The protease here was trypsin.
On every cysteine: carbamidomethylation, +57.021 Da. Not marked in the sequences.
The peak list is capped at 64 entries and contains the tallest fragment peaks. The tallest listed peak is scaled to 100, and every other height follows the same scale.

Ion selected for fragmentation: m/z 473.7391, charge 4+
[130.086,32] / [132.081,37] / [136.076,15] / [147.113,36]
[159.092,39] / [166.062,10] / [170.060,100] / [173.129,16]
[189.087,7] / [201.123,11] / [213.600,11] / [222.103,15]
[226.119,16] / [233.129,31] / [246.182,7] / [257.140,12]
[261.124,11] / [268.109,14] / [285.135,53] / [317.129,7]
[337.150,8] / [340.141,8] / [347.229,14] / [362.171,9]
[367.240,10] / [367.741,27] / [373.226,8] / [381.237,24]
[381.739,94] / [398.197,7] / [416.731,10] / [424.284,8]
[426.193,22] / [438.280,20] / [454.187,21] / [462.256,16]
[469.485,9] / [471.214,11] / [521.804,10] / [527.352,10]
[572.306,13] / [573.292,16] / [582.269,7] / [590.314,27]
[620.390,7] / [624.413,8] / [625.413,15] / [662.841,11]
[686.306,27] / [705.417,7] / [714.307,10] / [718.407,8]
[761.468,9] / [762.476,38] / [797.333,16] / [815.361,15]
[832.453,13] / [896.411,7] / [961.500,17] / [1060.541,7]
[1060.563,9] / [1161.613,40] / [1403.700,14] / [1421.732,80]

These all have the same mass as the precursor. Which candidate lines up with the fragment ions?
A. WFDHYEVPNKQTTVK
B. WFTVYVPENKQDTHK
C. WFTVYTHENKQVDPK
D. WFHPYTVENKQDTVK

D fits best. For the b and y ions, the match counts are 3 for A, 1 for B, 1 for C and 14 for D.

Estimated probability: 0.99
Fragment annotation: 130.086 is y(1)-NH3; 136.076 is imm Y; 147.113 is y(1); 159.092 is imm W; 246.182 is y(2); 347.229 is y(3); 362.171 is PYT internal; 416.731 is y(7) 2+; 462.256 is y(4); 469.485 is p-NH3 4+; 471.214 is b(3); 572.306 is y(5)-H2O; 573.292 is y(5)-NH3; 590.314 is y(5); 662.841 is y(11) 2+; 718.407 is y(6); 832.453 is y(7); 961.500 is y(8); 1060.563 is y(9); 1161.613 is y(10); 1421.732 is y(12)